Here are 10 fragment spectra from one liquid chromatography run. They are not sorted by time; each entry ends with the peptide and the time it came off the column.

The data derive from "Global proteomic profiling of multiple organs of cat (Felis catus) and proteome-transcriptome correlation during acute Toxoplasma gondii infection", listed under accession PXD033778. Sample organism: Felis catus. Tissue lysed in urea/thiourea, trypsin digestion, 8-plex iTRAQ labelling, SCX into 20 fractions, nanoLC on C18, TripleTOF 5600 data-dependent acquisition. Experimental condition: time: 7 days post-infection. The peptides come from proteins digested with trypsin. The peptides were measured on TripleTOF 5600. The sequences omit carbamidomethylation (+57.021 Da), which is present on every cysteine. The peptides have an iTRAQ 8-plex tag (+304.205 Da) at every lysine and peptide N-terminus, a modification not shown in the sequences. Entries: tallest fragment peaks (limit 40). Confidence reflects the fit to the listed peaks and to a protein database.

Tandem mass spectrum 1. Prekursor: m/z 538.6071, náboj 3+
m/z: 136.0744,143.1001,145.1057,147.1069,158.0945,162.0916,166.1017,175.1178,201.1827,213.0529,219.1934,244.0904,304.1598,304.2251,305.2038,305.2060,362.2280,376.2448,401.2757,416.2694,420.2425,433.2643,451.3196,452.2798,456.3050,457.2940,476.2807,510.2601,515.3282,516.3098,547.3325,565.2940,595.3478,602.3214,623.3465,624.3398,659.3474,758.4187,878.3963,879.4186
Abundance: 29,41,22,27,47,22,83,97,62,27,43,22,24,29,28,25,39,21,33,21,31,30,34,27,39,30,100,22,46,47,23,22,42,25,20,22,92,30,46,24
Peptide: GNFIPYANEER
Confidence in the match: fairly high, 90%
What each peak is: b2+ at 476.2807; y1+ at 175.1178; y1-NH3+ at 158.0945; y7+ at 878.3963; a3+ at 595.3478; b1+ at 362.2280; immonium Y at 136.0744; y2+ at 304.1598; b3+ at 623.3465
RT (min): 26.3

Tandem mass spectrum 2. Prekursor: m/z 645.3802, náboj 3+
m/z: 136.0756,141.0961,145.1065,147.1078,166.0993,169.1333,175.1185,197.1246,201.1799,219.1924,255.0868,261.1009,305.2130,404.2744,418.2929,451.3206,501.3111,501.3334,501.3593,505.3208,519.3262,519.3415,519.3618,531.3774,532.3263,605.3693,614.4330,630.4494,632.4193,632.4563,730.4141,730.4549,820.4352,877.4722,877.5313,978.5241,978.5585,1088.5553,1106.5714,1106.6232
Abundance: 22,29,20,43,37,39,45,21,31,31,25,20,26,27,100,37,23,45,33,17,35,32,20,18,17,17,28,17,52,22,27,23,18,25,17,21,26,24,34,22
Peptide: ITIPVQTFSNLQIR
Confidence in the match: high, 99%
What each peak is: b1+ at 418.2929; b3+ at 632.4193; y1+ at 175.1185; b2-H2O+ at 501.3334; y9+ at 1106.5714; b2+ at 519.3415; y6+ at 730.4141; y7+ at 877.4722; y9-H2O+ at 1088.5553; y8+ at 978.5241
RT (min): 46.0

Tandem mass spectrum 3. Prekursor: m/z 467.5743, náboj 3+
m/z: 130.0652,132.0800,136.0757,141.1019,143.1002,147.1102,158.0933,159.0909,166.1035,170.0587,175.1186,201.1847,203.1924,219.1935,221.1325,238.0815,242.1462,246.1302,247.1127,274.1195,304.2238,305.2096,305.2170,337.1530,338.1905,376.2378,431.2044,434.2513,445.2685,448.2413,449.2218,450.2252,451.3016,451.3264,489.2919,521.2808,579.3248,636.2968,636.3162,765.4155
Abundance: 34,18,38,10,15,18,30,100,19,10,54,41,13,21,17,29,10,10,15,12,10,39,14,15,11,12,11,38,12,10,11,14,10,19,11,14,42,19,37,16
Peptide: ESDWLQYR
Confidence in the match: high, 99%
What each peak is: immonium W at 159.0909; y1+ at 175.1186; y4+ at 579.3248; cleaved tag at 305.2096; b1+ at 434.2513; immonium Y at 136.0757; b3+ at 636.3162; y1-NH3+ at 158.0933; y5+ at 765.4155; b2+ at 521.2808; y3-NH3+ at 449.2218
RT (min): 30.0

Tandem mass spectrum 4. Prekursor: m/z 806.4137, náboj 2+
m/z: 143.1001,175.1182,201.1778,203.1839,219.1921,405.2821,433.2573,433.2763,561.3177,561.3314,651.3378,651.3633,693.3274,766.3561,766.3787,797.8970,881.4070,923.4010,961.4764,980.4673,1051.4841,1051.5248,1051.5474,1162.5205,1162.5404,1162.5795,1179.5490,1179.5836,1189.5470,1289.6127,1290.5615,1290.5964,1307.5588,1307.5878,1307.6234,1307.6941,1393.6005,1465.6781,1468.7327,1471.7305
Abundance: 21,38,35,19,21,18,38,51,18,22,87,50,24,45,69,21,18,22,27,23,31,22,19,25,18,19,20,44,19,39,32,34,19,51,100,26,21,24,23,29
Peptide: QQAVDDSEFLR
Confidence in the match: high, 99%
What each peak is: b9-NH3+ at 1307.6234; y5+ at 651.3378; y6+ at 766.3787; b1+ at 433.2763; y1+ at 175.1182; b6+ at 961.4764; y8+ at 980.4673; b2+ at 561.3314; y9+ at 1051.5248; prec-NH3++ at 797.8970; y10+ at 1179.5490; y7+ at 881.4070; y10-NH3+ at 1162.5404; a1+ at 405.2821
RT (min): 26.4

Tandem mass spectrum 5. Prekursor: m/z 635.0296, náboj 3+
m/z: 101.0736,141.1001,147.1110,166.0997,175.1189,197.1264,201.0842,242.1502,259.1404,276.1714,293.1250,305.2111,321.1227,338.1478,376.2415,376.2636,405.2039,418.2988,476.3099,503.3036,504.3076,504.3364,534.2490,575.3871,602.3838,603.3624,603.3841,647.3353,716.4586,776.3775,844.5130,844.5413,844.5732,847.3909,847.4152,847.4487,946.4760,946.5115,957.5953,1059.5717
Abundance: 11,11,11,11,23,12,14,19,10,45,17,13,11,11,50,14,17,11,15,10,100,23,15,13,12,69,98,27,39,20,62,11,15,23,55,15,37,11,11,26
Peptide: AQVLQLVAELEETR
Confidence in the match: high, 99%
What each peak is: b2+ at 504.3076; b3+ at 603.3841; b5+ at 844.5130; y7+ at 847.4152; y2+ at 276.1714; b4+ at 716.4586; y8+ at 946.4760; y5+ at 647.3353; y9+ at 1059.5717; y1+ at 175.1189; y6+ at 776.3775; internal LQ at 242.1502; y3+ at 405.2039; a2+ at 476.3099; y4+ at 534.2490; a3+ at 575.3871; cleaved tag at 305.2111; b6+ at 957.5953; y2-NH3+ at 259.1404
RT (min): 54.5

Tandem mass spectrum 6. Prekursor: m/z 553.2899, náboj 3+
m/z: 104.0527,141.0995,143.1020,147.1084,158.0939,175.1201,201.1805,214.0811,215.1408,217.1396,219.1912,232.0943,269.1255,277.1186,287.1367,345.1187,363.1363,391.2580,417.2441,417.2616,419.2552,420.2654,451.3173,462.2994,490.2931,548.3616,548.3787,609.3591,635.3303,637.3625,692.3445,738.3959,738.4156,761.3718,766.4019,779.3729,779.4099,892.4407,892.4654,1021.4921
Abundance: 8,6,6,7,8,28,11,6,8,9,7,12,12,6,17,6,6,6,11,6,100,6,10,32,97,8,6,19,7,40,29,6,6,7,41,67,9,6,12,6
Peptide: NAFEISGSMIER
Confidence in the match: high, 99%
What each peak is: b1+ at 419.2552; b2+ at 490.2931; y7+ at 779.3729; b4+ at 766.4019; b3+ at 637.3625; a2+ at 462.2994; y6+ at 692.3445; y1+ at 175.1201; a3+ at 609.3591; y2-NH3+ at 287.1367; internal SGS at 232.0943; y8+ at 892.4654; y3+ at 417.2441; immonium M at 104.0527; y1-NH3+ at 158.0939; y5+ at 635.3303; y7-H2O+ at 761.3718; y9+ at 1021.4921; internal SGS-H2O at 214.0811; internal SGSM at 363.1363; a1+ at 391.2580; internal FE at 277.1186
RT (min): 32.3

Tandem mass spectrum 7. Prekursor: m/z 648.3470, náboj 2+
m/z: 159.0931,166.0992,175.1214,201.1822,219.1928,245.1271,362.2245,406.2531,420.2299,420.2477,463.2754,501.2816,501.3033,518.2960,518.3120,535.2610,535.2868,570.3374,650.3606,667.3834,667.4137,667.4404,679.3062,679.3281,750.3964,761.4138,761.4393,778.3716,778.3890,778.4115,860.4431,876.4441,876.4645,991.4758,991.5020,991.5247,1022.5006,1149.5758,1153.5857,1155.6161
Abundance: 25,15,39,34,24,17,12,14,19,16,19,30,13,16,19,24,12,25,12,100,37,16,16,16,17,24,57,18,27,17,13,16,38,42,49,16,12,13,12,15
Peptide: DDSGVPFVR
Confidence in the match: high, 99%
What each peak is: y7+ at 761.4393; y1+ at 175.1214; y8+ at 876.4645; y4-NH3+ at 501.2816; b5+ at 778.3890; b2+ at 535.2610; y4+ at 518.3120; a5+ at 750.3964; b4+ at 679.3281; b1+ at 420.2477; b7+ at 1022.5006
RT (min): 24.9

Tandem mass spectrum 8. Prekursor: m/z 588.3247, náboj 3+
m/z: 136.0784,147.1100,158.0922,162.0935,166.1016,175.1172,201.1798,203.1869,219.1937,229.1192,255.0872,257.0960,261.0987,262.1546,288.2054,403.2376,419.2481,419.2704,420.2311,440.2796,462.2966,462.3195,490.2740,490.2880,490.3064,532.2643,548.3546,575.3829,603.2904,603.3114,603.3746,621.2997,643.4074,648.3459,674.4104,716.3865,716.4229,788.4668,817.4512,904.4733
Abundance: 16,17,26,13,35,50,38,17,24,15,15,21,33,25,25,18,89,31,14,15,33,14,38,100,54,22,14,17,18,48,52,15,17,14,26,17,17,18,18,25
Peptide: NAIANASTLAEVER
Confidence in the match: high, 99%
What each peak is: b2+ at 490.2880; b1+ at 419.2481; b3+ at 603.3746; y1+ at 175.1172; y5+ at 603.3114; a2+ at 462.2966; y1-NH3+ at 158.0922; b4+ at 674.4104; y8+ at 904.4733; y4+ at 532.2643; b5+ at 788.4668; y3+ at 403.2376; y7+ at 817.4512; y6+ at 716.3865; a3+ at 575.3829; internal EV at 229.1192
RT (min): 28.6

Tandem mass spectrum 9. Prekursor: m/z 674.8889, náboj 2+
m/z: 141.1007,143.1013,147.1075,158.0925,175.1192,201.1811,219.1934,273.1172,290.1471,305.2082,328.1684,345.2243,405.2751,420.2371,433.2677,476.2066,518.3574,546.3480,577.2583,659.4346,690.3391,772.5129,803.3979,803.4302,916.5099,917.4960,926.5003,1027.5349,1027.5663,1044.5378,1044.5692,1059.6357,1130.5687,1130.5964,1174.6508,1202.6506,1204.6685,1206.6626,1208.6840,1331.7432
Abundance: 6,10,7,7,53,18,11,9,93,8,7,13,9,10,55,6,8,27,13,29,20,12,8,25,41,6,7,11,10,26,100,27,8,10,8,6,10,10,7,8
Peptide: QLLLTADDR
Confidence in the match: high, 99%
What each peak is: y2+ at 290.1471; b1+ at 433.2677; y1+ at 175.1192; y8+ at 916.5099; b3+ at 659.4346; b7+ at 1059.6357; b2+ at 546.3480; y7+ at 803.4302; y6+ at 690.3391; y5+ at 577.2583; b4+ at 772.5129; y2-NH3+ at 273.1172; a1+ at 405.2751; a2+ at 518.3574; b8+ at 1174.6508; y1-NH3+ at 158.0925; y4+ at 476.2066
RT (min): 26.9

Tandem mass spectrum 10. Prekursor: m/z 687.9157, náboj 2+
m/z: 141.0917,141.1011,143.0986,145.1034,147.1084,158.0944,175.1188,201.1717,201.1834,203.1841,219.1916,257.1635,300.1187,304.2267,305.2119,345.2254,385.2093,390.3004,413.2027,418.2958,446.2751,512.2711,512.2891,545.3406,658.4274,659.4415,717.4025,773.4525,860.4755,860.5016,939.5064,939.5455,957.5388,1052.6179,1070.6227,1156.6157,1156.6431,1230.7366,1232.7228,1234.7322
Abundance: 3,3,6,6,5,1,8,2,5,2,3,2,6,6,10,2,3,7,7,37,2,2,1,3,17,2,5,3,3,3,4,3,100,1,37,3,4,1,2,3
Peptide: LPSDIVTAVR
Confidence in the match: high, 99%
What each peak is: y9+ at 957.5388; b1+ at 418.2958; y6+ at 658.4274; cleaved tag at 305.2119; y1+ at 175.1188; internal PSDI at 413.2027; a1+ at 390.3004; internal PSD at 300.1187; b4+ at 717.4025; y8+ at 860.4755; y7+ at 773.4525; y5+ at 545.3406; y4+ at 446.2751; internal PSDIV at 512.2711; y2-NH3+ at 257.1635; y3+ at 345.2254; y1-NH3+ at 158.0944
RT (min): 33.0